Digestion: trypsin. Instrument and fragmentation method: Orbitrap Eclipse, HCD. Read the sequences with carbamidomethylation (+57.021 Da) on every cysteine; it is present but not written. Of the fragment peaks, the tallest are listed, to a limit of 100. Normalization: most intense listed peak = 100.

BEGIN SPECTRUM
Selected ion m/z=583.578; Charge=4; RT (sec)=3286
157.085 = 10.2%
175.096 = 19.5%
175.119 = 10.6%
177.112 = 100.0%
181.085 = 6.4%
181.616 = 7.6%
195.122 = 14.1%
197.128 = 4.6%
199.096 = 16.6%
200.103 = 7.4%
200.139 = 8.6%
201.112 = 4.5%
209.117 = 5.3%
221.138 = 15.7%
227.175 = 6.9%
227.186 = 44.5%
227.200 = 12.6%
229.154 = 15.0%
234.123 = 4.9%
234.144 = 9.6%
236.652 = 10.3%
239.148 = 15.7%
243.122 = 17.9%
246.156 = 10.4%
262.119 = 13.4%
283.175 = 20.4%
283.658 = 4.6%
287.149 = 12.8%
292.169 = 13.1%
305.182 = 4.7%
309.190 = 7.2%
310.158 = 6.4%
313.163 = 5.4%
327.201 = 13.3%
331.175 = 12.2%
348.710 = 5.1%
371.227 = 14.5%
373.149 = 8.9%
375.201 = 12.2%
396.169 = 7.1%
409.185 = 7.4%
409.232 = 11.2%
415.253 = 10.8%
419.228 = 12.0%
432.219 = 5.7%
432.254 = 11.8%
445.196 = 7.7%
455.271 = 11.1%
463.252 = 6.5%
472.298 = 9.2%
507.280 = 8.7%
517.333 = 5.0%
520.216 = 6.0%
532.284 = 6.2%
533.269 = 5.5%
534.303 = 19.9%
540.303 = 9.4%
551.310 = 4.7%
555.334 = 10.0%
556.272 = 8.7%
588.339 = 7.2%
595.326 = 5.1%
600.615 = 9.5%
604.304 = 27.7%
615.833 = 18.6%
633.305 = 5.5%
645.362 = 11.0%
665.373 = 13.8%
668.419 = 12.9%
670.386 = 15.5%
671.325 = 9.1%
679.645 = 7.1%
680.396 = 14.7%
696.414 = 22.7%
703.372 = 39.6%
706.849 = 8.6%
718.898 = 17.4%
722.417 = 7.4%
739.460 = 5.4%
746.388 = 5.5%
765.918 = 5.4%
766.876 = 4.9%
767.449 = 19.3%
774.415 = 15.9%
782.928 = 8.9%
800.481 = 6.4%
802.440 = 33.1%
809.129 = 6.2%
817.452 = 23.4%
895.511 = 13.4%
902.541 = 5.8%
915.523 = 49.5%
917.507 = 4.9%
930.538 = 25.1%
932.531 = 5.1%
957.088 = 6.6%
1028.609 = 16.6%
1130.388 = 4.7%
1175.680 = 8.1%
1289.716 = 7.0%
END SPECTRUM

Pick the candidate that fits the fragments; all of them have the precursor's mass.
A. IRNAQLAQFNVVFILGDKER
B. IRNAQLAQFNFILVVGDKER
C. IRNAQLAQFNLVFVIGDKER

The answer is IRNAQLAQFNFILVVGDKER, option B.

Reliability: 99%
Fragment assignments:
  175.119 y1 +R
  432.254 y3 +KE
  604.304 y5 +GD
  703.372 y6 +V
  802.440 y7 +V
  915.523 y8 +L
  1028.609 y9 +I
  1175.680 y10 +F
  588.339 y10++
  1289.716 y11 +N
  645.362 y11++
  718.898 y12++ +F
  782.928 y13++ +Q
  455.271 b4
  292.169 b5++ +Q
  696.414 b6 +L
  348.710 b6++
  767.449 b7 +A
  895.511 b8 +Q
  774.415 y13-NH3++
  283.658 b5-NH3++
  668.419 a6
  739.460 a7
  375.201 internal-NFI
  409.185 internal-FNF